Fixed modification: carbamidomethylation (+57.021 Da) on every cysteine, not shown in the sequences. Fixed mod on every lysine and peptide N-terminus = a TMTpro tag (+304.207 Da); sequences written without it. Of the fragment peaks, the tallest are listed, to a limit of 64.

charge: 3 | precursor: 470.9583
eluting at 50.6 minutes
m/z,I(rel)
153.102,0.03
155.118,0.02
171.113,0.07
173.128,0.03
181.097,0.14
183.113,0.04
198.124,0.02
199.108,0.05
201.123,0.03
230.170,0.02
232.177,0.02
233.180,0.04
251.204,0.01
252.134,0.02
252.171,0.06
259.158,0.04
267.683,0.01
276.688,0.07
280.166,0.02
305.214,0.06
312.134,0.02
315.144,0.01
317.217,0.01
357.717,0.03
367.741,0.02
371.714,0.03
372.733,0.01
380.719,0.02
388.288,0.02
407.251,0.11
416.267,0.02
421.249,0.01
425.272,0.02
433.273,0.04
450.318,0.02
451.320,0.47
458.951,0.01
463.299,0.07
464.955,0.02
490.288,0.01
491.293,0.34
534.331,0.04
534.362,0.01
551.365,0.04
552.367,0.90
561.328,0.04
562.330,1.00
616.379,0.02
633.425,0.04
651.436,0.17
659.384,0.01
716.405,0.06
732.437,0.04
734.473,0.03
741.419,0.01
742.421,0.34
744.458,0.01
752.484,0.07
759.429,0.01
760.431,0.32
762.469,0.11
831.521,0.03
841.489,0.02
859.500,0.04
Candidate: WAPTVTK (high)
Calculated mass: 1409.8528 Da; Explained intensity: 83%; Bond coverage: 6 of 6; Taxon: Mus musculus; Precursor neutral mass: 1409.853 Da; Stretches of unproven order: none
Peak labels:
451.320,y1
552.367,y2
276.688,y2^2
651.436,y3
752.484,y4
425.272,y5^2
491.293,b1
562.330,b2
659.384,b3
760.431,b4
859.500,b5
534.362,y2-18
267.683,y2-18^2
633.425,y3-18
317.217,y3-18^2
734.473,y4-18
367.741,y4-18^2
831.521,y5-18
416.267,y5-18^2
742.421,b4-18
841.489,b5-18
463.299,a1
534.331,a2
732.437,a4
464.955,p-18^3
171.113,int. PT-28
173.128,int. TV-28
181.097,int. PT-18
183.113,int. TV-18
199.108,int. PT
201.123,int. TV
305.214,whole tag

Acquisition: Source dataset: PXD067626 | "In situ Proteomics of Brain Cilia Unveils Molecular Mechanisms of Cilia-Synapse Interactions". The biological source of the sample is Mus musculus. Conditions of this sample: extract: streptavidin-enriched biotinylated proteins; fraction: fraction 10. Proteolysis: trypsin. Fragmented by HCD.